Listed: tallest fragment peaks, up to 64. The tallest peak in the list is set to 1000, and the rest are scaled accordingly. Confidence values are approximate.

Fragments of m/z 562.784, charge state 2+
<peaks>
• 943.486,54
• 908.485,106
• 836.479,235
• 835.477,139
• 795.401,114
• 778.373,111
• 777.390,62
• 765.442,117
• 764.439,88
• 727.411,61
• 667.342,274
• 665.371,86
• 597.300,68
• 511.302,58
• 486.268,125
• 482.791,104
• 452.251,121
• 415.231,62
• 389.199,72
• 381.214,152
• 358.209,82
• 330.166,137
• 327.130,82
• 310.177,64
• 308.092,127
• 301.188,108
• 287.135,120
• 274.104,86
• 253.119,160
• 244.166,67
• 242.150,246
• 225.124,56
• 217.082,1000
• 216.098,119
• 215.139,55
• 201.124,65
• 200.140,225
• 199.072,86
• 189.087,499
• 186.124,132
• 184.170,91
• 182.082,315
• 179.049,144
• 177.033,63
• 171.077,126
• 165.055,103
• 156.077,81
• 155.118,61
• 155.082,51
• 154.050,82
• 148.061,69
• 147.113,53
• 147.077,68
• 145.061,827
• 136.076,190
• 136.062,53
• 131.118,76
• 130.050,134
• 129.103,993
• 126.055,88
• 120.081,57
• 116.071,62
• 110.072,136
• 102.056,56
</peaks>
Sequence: SEIQSQAKAY - secure, 99%
Modifications: none; Formula: C48H77N13O18; Calculated mass: 1123.5510 Da; Intensity explained: 38%; Protein match: Apolipoprotein A-II (Apoa2, P09813); Position in protein: 55-64; Species: Mus musculus; Precursor neutral mass: 1123.553 Da
Matched peaks: 102.06: imm(E); 136.08: imm(Y); 182.08: y1; 189.09: a2; 199.07: b2-H2O; 217.08: b2; 253.12: y2; 287.14: internal SQA; 330.17: b3; 381.21: y3; 389.20: y7-H2O^2; 415.23: internal SQAK; 452.25: y4; 667.34: y6; 777.39: y7-H2O; 778.37: y7-NH3; 795.40: y7; 908.49: y8; 943.49: b9

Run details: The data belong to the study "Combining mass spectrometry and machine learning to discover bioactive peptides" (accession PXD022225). Sample organism: Mus musculus. Proteolytic digestion was not part of the sample preparation. Fragmentation used: HCD.